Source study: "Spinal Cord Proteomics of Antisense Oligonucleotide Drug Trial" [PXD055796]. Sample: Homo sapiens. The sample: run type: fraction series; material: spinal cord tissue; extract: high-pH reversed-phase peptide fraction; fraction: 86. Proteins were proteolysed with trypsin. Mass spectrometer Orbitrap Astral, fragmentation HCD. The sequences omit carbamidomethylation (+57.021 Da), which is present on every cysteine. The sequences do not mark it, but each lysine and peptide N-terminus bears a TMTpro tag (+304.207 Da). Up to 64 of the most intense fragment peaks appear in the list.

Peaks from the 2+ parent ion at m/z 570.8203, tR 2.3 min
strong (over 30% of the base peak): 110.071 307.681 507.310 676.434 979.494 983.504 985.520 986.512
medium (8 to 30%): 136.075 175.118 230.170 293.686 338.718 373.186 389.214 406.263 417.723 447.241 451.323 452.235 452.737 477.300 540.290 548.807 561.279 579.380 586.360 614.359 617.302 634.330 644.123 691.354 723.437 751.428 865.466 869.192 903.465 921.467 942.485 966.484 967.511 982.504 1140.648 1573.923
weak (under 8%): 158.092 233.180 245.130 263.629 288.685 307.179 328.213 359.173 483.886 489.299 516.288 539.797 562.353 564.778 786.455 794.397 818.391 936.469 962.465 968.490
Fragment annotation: 175.12 (y1), 634.33 (y5), 406.26 (b1), 507.31 (b2), 751.43 (b4), 865.47 (b5), 158.09 (y1-NH3), 373.19 (y3-NH3), 617.30 (y5-NH3), 489.30 (b2-H2O), 586.36 (b3-H2O), 723.44 (a4)
Peptide call: TTPFNTR
Probability correct: 95%
PTMs: only the fixed ones; Formula: C44[13C]7H82N12[15N]2O15; Calculated monoisotopic mass: 1139.6260 Da; Backbone bonds with an ion: 5 of 6; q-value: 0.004; Protein's organism: Homo sapiens